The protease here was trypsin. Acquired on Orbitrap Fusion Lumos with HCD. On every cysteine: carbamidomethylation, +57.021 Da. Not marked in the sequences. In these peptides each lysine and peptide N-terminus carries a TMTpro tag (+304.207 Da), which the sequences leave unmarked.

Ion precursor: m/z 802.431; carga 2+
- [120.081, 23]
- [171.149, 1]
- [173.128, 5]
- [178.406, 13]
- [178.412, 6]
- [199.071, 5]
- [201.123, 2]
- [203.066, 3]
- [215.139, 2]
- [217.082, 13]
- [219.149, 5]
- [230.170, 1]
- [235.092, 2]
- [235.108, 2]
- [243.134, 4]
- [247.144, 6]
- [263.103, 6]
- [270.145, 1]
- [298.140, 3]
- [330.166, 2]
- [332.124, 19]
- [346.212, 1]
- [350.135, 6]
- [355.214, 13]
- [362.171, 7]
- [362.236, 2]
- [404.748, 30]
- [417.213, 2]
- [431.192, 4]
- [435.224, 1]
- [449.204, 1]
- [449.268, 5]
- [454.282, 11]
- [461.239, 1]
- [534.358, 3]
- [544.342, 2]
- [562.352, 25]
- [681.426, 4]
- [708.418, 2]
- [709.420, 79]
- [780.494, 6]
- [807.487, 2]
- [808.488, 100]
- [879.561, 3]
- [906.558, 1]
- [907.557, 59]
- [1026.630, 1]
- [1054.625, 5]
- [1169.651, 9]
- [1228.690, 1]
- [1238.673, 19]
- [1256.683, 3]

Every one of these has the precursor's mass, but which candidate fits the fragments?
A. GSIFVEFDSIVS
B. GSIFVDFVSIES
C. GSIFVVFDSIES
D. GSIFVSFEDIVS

C, peptide GSIFVVFDSIES. Matched b and y ions stand at 5 for A, 8 for B, 10 for C and 5 for D.

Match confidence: 0.99
Peak identities:
| m/z | ion |
|---|---|
| 808.488 | b5 |
| 709.420 | b4 |
| 907.557 | b6 |
| 562.352 | b3 |
| 120.081 | immonium F |
| 332.124 | internal-FDS-H2O |
| 1238.673 | b9-H2O |
| 217.082 | y2-H2O |
| 1169.651 | b8 |
| 362.171 | internal-VFD |
| 350.135 | internal-FDS |
| 780.494 | a5 |
| 263.103 | internal-FD |
| 247.144 | internal-FV |
| 173.128 | internal-SI-CO |
| 1054.625 | b7 |
| 449.268 | b2 |
| 219.149 | internal-FV-CO |
| 243.134 | internal-IE |
| 681.426 | a4 |
| 534.358 | a3 |
| 879.561 | a6 |
| 1256.683 | b9 |
| 203.066 | internal-DS |
| 215.139 | internal-IE-CO |
| 330.166 | y3-H2O |
| 201.123 | internal-SI |
| 235.092 | y2 |
| 362.236 | b1 |
| 544.342 | b3-H2O |
| 235.108 | internal-FD-CO |
| 461.239 | internal-VVFD |
| 1026.630 | a7 |
| 449.204 | internal-VFDS |
| 346.212 | internal-FVV |
| 1228.690 | a9 |